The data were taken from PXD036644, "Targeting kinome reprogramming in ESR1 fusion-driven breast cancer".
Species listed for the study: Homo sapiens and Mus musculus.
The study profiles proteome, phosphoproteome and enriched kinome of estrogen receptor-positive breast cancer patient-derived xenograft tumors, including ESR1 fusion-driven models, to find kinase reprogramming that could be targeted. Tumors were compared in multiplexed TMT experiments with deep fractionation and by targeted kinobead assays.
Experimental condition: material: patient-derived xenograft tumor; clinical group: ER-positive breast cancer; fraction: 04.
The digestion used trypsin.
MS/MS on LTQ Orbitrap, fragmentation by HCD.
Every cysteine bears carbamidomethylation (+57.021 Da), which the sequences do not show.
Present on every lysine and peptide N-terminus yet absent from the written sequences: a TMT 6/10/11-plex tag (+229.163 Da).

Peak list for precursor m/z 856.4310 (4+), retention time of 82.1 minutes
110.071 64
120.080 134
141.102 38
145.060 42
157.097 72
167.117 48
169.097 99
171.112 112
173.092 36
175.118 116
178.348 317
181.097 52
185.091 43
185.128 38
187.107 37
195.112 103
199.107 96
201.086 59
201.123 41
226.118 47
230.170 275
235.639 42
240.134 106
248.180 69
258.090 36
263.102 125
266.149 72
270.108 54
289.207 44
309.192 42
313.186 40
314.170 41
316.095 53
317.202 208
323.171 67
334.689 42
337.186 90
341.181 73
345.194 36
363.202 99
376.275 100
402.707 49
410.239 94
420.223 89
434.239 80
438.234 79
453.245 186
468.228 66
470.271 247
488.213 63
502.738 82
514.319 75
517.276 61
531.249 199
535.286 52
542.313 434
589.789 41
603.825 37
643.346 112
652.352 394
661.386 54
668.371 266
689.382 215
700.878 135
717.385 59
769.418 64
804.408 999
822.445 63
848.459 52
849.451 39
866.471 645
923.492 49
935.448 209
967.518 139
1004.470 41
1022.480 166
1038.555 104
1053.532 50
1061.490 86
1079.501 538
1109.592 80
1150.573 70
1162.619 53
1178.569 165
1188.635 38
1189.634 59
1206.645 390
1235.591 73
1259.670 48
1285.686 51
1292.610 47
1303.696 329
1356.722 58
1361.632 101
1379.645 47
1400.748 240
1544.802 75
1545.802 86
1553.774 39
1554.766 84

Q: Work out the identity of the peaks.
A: [(175.12, "y1+"), (470.27, "y4+"), (235.64, "y4++"), (668.37, "y6+"), (334.69, "y6++"), (769.42, "y7+"), (866.47, "y8+"), (967.52, "y9+"), (1038.56, "y10+"), (1109.59, "y11+"), (1206.65, "y12+"), (603.83, "y12++"), (1303.70, "y13+"), (652.35, "y13++"), (1400.75, "y14+"), (700.88, "y14++"), (1544.80, "y16+"), (822.45, "y17++"), (317.20, "b1+"), (542.31, "b4+"), (689.38, "b5+"), (804.41, "b6+"), (935.45, "b7+"), (1022.48, "b8+"), (1079.50, "b9+"), (1178.57, "b10+"), (1235.59, "b11+"), (1292.61, "b12+"), (1379.65, "b13+"), (453.25, "y4-NH3+"), (848.46, "y8-H2O+"), (849.45, "y8-NH3+"), (1188.64, "y12-H2O+"), (1285.69, "y13-H2O+"), (643.35, "y13-H2O++"), (1004.47, "b8-H2O+"), (1061.49, "b9-H2O+"), (1361.63, "b13-H2O+"), (289.21, "a1+"), (514.32, "a4+"), (661.39, "a5+"), (1150.57, "a10+"), (141.10, "int. PA-CO"), (145.06, "int. SG"), (157.10, "int. GV"), (167.12, "int. PP-CO"), (169.10, "int. PA"), (171.11, "int. TP-CO"), (173.09, "int. AT"), (181.10, "int. TP-H2O"), (185.09, "int. SP"), (185.13, "int. LA"), (187.11, "int. SV"), (195.11, "int. PP"), (199.11, "int. TP"), (201.09, "int. AE"), (201.12, "int. SL"), (226.12, "int. PGA"), (240.13, "int. PAA"), (263.10, "int. FD"), (266.15, "int. PPA"), (314.17, "int. LAE"), (337.19, "int. PPAA"), (341.18, "int. VGSP"), (363.20, "int. PPPA"), (434.24, "int. PPPAA"), (438.23, "int. PPAAT"), (488.21, "int. PGAFD"), (535.29, "int. PPPAAT"), (120.08, "immonium F"), (230.17, "cleaved tag"), (1545.80, "y16+ iso1")]

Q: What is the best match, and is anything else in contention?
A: SPGAFDMSGVGGSLAESVGSPPPAATPTPTPPTR 99%

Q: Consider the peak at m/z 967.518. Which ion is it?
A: The signal at m/z 967.518 corresponds to y9+, namely the last 9 residues (TPTPTPPTR), charge 1+.

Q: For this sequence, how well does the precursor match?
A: Compared with the calculated m/z (856.4329), the error amounts to -2.3 ppm.

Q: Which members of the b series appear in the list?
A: b1, b4, b5, b6, b7, b8, b9, b10, b11, b12 and b13.